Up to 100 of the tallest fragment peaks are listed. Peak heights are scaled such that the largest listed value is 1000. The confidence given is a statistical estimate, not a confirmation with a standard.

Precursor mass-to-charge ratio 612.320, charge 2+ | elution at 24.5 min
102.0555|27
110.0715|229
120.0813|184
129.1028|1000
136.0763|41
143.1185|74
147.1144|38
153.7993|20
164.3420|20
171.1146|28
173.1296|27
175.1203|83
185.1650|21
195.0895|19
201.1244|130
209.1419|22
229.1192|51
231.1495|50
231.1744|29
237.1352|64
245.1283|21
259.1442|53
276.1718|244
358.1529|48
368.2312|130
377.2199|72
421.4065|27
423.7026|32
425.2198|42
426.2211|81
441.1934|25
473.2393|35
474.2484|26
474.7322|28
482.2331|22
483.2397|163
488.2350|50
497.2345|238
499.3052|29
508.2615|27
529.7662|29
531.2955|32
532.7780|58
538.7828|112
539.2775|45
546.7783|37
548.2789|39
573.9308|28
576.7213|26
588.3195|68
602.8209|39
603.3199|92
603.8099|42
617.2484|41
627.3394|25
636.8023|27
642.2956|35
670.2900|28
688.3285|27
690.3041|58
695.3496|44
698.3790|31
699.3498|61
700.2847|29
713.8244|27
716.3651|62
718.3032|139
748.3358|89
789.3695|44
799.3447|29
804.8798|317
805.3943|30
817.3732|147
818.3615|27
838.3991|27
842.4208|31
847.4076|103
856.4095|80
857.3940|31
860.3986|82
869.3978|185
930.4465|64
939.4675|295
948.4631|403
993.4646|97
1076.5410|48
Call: FKTMQGYHVL, 99%
Formula: C57H86N14O14S
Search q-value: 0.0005
Protein: Leucine--tRNA ligase (leuS, A0A1M6FH36)
Location: 114-123
Residues whose order the peaks leave open: none
Assigned peaks: 948.4631 (y8), 276.1718 (b2), 497.2345 (b8(2+)), 110.0715 (imm(H)), 120.0813 (imm(F)), 368.2312 (y3), 538.7828 (y9(2+)), 847.4076 (y7), 993.4646 (b8), 603.3199 (precursor-H2O(2+)), 856.4095 (b7), 377.2199 (b3), 588.3195 (y5), 930.4465 (y8-H2O), 716.3651 (y6), 699.3498 (y6-NH3), 259.1442 (b2-NH3), 488.2350 (b8-H2O(2+)), 358.1529 (int GYH), 1076.5410 (y9), 603.8099 (precursor-NH3(2+)), 136.0763 (imm(Y)), 546.7783 (b9(2+)), 531.2955 (y4), 529.7662 (y9-H2O(2+)), 231.1744 (y2), 474.7322 (y8(2+)), 508.2615 (b4), 838.3991 (b7-H2O)

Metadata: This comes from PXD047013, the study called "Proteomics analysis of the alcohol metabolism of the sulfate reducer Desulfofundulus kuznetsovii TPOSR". Sample origin: Desulfofundulus sp. TPOSR. Conditions of this sample: strain: TPOSR (DSM 110707); genome: GCF_011393055.1; material: cells; treatment: lactate (20 mM) as electron donor; time: mid-exponential phase. Protease for the digest: trypsin. The instrument was Orbitrap Exploris 480, and the fragmentation method was HCD.